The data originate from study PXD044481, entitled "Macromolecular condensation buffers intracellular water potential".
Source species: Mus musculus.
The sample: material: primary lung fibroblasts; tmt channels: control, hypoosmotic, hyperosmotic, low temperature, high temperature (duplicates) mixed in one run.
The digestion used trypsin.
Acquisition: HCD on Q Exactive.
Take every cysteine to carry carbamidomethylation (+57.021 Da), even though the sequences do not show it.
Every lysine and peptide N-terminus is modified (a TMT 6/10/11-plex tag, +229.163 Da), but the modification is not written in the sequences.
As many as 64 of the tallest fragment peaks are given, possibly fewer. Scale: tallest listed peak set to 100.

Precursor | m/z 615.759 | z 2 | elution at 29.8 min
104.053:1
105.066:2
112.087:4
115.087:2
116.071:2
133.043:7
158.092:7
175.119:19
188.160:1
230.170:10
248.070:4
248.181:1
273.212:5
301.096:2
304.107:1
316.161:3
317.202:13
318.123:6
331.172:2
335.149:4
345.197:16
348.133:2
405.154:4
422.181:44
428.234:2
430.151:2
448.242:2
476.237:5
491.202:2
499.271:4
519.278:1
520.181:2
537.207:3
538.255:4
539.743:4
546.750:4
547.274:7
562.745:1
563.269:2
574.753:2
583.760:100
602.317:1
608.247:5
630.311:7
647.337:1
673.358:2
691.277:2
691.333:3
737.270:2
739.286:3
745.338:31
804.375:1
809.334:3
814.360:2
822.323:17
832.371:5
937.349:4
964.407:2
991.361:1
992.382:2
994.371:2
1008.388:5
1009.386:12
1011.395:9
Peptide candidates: {"DMAM(+15.99)DSCR": 0.90, "DM(+15.99)AMDSCR": 0.10}
PTMs: oxidation on M4; Intensity explained: 74%; Residues the ladder does not order: none
Labelled peaks (best match): 583.760 [precursor-CH4SO^2], 422.181 [y3], 745.338 [b5-CH4SO], 175.119 [y1], 822.323 [y7-CH4SO], 345.197 [b1], 317.202 [a1], 230.170 [whole tag], 547.274 [b3], 133.043 [C(cam) immonium], 158.092 [y1-NH3], 630.311 [b4-CH4SO], 318.123 [y2-NH3], 832.371 [b6-CH4SO], 476.237 [b2], 112.087 [R-NH3 immonium], 405.154 [y3-NH3], 335.149 [y2], 537.207 [y4], 809.334 [b5], 448.242 [a2], 737.270 [y6-H2O], 520.181 [y4-NH3], 519.278 [a3], 104.053 [M immonium]